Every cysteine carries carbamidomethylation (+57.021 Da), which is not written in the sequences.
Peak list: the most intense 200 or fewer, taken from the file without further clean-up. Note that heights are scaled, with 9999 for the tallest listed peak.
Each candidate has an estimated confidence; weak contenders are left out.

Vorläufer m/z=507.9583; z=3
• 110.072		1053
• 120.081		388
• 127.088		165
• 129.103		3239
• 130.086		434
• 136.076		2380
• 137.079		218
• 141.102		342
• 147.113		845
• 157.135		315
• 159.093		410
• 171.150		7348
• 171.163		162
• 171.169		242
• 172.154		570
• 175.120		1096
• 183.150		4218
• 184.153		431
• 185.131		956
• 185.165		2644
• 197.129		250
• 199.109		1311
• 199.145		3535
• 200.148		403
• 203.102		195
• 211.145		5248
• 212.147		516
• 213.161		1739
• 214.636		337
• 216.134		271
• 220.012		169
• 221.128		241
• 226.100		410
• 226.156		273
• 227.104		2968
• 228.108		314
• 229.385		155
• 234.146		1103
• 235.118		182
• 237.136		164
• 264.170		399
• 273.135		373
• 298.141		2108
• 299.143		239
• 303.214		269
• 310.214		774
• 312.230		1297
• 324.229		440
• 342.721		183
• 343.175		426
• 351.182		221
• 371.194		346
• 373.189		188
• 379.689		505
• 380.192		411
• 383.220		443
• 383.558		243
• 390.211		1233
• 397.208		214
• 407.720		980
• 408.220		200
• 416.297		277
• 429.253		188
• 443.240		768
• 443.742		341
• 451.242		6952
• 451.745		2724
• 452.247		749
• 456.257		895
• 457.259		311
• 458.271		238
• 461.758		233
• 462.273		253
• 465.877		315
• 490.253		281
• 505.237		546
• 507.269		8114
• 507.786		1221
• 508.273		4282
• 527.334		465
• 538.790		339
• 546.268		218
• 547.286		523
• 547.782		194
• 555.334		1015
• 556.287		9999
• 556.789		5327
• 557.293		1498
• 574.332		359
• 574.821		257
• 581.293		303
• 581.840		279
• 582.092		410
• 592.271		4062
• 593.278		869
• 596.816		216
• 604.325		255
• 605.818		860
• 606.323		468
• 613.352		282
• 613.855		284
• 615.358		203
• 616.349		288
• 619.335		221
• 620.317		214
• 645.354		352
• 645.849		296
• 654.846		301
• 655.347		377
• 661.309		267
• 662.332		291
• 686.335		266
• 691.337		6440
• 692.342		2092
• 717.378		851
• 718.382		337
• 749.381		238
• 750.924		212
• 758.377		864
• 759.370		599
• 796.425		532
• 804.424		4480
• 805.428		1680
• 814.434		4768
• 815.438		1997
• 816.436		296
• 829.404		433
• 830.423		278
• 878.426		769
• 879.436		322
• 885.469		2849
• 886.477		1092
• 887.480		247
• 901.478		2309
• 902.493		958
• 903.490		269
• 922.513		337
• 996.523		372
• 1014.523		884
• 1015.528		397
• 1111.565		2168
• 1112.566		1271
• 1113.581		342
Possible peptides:
1) VVLVPEAPPKEESK (99%)
Elemental formula: C69H116N16O22
Intensity explained: 39%
Bonds covered: 9 of 13
Protein match: Synaptic vesicle membrane protein VAT-1 homolog (VAT1, A0ABM5GRB8)
Species: Pogona vitticeps
Observed mass: 1520.853 Da
What each peak is:
m/z 129.10: y1-H2O
m/z 130.09: y1-NH3
m/z 147.11: y1
m/z 171.15: a2
m/z 172.15: a2 M+1
m/z 199.15: b2
m/z 200.15: b2 M+1
m/z 216.13: y2-H2O
m/z 234.15: y2
m/z 298.14: internal PEA
m/z 299.14: internal PEA M+1
m/z 310.21: internal LVP
m/z 312.23: b3
m/z 397.21: internal VPEA
m/z 407.72: y7 2+
m/z 408.22: y7 2+ M+1
m/z 443.24: y8 2+
m/z 443.74: y8 2+ M+1
m/z 547.29: y10-H2O 2+
m/z 556.29: y10 2+
m/z 556.79: y10 2+ M+1
m/z 557.29: y10 2+ M+2
m/z 581.29: internal PPKEE
m/z 596.82: y11-H2O 2+
m/z 605.82: y11 2+
m/z 606.32: y11 2+ M+1
m/z 717.38: y6
m/z 718.38: y6 M+1
m/z 796.43: y7-H2O
m/z 814.43: y7
m/z 815.44: y7 M+1
m/z 816.44: y7 M+2
m/z 885.47: y8
m/z 886.48: y8 M+1
m/z 887.48: y8 M+2
m/z 1014.52: y9
m/z 1015.53: y9 M+1
m/z 1111.57: y10
m/z 1112.57: y10 M+1

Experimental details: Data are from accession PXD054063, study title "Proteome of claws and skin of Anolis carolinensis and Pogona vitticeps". The study covers Anolis carolinensis and Pogona vitticeps. The sample: material: back skin. Protease for the digest: trypsin. Fragmentation by HCD; spectra measured on Orbitrap Exploris 480.